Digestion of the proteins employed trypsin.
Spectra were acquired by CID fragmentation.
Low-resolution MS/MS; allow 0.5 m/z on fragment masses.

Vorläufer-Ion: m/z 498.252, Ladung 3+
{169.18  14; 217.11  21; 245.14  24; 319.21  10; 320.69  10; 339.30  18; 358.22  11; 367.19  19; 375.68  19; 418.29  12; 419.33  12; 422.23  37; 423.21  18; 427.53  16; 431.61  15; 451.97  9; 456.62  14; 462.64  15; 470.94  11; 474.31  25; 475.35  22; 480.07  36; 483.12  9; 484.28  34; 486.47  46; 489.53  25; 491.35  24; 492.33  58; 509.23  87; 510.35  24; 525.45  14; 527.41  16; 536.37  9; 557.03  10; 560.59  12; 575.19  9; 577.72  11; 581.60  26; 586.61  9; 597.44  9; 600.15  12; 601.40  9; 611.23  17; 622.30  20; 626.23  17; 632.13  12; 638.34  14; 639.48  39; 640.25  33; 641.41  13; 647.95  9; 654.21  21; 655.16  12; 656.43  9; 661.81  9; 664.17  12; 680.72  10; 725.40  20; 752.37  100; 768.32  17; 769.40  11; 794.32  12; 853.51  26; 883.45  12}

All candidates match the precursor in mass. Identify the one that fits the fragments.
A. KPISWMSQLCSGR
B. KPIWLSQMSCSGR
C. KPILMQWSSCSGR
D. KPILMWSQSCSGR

B; KPIWLSQMSCSGR.

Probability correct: 99%
Annotation: 319.21 -> y3; 422.23 -> y4; 509.23 -> y5; 320.69 -> y6++; 768.32 -> y7; 577.72 -> y10++; 339.30 -> b3; 638.34 -> b5; 725.40 -> b6; 853.51 -> b7; 427.53 -> b7++; 536.37 -> b9++; 622.30 -> b11-H2O++ or y6-H2O; 492.33 -> p-H2O+++; 510.35 -> y5 13C